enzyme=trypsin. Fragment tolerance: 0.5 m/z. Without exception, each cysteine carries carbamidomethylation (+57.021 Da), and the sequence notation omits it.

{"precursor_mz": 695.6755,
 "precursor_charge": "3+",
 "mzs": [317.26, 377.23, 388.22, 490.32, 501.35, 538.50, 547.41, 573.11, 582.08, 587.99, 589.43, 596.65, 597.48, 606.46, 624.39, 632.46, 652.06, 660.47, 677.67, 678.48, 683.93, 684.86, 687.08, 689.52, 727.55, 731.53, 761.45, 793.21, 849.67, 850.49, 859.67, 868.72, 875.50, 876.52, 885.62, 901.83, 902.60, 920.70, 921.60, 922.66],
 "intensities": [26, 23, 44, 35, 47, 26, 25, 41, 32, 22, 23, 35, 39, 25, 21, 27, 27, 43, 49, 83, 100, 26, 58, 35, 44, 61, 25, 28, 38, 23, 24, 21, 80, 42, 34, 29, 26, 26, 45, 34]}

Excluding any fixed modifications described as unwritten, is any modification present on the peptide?
Yes. To be listed: oxidation on M7.

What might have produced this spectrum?
SYVNTAM[Oxidation]INTVNEMLAAAR (99%)

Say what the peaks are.
y3 (317.26), y4 (388.22), y5 (501.35), y6 (632.46), y7 (761.45), y8 (875.50), y10 2+ (538.50), y12 2+ (652.06), y16 2+ (868.72), b13 2+ (727.55), b14 2+ (793.21), b15 2+ (849.67), b17 2+ (920.70), y16-H2O 2+ (859.67), b10-H2O 2+ or b5-H2O (547.41), y8 M+1 (876.52)